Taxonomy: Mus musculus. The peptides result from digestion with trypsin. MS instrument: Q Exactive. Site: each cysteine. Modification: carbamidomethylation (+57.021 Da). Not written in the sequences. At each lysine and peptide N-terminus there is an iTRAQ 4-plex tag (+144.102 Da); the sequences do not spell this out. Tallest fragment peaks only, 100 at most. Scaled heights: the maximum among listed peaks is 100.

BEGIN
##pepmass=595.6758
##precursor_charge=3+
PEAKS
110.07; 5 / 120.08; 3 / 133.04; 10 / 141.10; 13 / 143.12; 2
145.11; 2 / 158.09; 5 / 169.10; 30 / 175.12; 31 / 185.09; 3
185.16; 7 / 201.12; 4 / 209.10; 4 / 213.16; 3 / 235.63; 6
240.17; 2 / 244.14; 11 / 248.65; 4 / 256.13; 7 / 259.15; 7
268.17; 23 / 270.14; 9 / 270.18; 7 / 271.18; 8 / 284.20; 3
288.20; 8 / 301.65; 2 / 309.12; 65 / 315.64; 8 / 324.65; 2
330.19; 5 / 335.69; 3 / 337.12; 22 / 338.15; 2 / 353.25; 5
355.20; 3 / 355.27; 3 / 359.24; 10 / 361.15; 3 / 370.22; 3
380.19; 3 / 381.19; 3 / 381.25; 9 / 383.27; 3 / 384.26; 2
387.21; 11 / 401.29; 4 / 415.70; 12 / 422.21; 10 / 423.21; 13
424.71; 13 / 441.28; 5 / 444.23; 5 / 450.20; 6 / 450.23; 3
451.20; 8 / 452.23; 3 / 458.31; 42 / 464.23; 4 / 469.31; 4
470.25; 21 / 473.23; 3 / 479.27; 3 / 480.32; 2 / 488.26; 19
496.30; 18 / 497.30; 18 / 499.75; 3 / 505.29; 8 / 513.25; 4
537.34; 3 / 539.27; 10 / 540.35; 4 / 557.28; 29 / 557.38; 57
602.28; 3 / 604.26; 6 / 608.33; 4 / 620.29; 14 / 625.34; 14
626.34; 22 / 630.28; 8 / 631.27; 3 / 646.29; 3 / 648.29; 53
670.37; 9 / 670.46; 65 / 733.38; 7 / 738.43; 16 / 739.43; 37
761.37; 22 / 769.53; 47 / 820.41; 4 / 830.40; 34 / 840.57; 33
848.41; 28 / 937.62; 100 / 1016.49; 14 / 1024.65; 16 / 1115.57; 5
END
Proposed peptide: NAGTCLSPAVIVGLLR - 0.99
Monoisotopic mass: 1784.0100 Da
Precursor mass error: -2.5 ppm
Intensity explained: 64%
Protein match: D-3-phosphoglycerate dehydrogenase (Phgdh, Q61753)
Assigned peaks: imm(C(cam)) (133.04), PA-28 internal (141.10), cleaved tag (145.11), y1-17 (158.09), PA internal (169.10), y1 (175.12), SP internal (185.09), VI-28 internal (185.16), LS internal (201.12), VI internal (213.16), SPA internal (256.13), b1 (259.15), PAV internal (268.17), IVG internal (270.18), y2-17 (271.18), AVI internal (284.20), y2 (288.20), b2 (330.19), SPAV internal (355.20), CLS internal (361.15), PAVI internal (381.25), AVIV internal (383.27), y3-17 (384.26), b3 (387.21), y3 (401.29), y4-17 (441.28), y4 (458.31), y9^2 (469.31), b4-18 (470.25), PAVIV internal (480.32), b4 (488.26), PAVIVG internal (537.34), y5-17 (540.35), y5 (557.38), a5 (620.29), b5-18 (630.28), b5-17 (631.27), b5 (648.29), y6 (670.46), a6 (733.38), b6 (761.37), y7 (769.53), a7 (820.41), b7-18 (830.40), y8 (840.57), b7 (848.41), y9 (937.62), b9 (1016.49), y10 (1024.65), b10 (1115.57)